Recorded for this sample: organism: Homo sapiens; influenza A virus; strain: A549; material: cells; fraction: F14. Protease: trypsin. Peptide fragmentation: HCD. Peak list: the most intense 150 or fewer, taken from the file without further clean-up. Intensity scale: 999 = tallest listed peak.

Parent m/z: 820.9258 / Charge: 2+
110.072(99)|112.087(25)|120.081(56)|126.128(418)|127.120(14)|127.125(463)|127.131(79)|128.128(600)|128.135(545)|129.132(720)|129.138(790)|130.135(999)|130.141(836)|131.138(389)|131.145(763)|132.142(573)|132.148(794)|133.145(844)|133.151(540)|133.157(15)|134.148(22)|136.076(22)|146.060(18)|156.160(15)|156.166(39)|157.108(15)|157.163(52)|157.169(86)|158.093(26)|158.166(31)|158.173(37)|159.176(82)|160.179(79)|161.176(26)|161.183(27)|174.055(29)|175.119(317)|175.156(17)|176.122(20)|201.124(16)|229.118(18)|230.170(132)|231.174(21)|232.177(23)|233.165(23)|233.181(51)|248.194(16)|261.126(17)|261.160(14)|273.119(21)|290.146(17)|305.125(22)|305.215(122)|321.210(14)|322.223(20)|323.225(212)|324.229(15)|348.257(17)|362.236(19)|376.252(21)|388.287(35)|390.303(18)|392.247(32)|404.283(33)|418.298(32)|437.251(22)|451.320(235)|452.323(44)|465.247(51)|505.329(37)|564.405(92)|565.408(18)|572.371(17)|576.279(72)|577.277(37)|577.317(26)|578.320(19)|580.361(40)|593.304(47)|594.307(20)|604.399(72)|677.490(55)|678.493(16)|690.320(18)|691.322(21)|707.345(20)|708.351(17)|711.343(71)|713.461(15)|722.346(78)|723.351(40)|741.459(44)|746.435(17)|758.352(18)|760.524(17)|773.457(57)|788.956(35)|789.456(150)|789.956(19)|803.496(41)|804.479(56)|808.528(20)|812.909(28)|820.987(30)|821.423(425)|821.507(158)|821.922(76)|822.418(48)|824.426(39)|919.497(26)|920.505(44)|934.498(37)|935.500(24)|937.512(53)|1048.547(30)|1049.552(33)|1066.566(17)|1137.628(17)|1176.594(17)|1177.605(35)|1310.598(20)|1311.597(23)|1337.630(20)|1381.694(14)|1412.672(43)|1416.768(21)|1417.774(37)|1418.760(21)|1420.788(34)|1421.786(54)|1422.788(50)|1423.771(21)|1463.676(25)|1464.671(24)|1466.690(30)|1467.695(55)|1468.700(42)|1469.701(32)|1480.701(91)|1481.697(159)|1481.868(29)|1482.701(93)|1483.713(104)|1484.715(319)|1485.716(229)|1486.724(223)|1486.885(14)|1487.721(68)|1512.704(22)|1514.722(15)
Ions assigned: y1 = 175.12; y2 = 290.15; y5 = 707.35; y7 = 919.50; y9 = 1176.59; b1 = 465.25; b2 = 593.30; b3 = 722.35; b5 = 934.50; b6 = 1048.55; y1-H2O = 157.11; y1-NH3 = 158.09; y2-NH3 = 273.12; y5-NH3 = 690.32; b2-NH3 = 576.28; a1 = 437.25; imm(R-NH3) = 112.09; cleaved tag = 305.22; reporter ion = 126.13; reporter ion = 127.12; reporter ion = 127.13; reporter ion = 127.13; reporter ion = 128.13; reporter ion = 128.14; reporter ion = 129.13; reporter ion = 129.14; reporter ion = 130.14; reporter ion = 130.14; reporter ion = 131.14; reporter ion = 131.15; reporter ion = 132.14; reporter ion = 132.15; reporter ion = 133.15; reporter ion = 133.15; reporter ion = 133.16; reporter ion = 134.15; y1 M+1 = 176.12; b2-NH3 M+1 = 577.28; b2 M+1 = 594.31; y5 M+1 = 708.35; b3 M+1 = 723.35; b5 M+1 = 935.50; b6 M+1 = 1049.55
Candidates, best first:
  [TMTpro]-C[Carbamidomethyl]QEVINW[Trp->Kynurenin]LDR (85%)
Chemical formula: C64[13C]7H114N18[15N]2O22S
Theoretical neutral mass: 1639.8313 Da
Mass error: +3.5 ppm
Matched intensity: 65%
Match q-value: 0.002
Taxon: Homo sapiens
Stretches of unproven order: V4-I5, W7-L8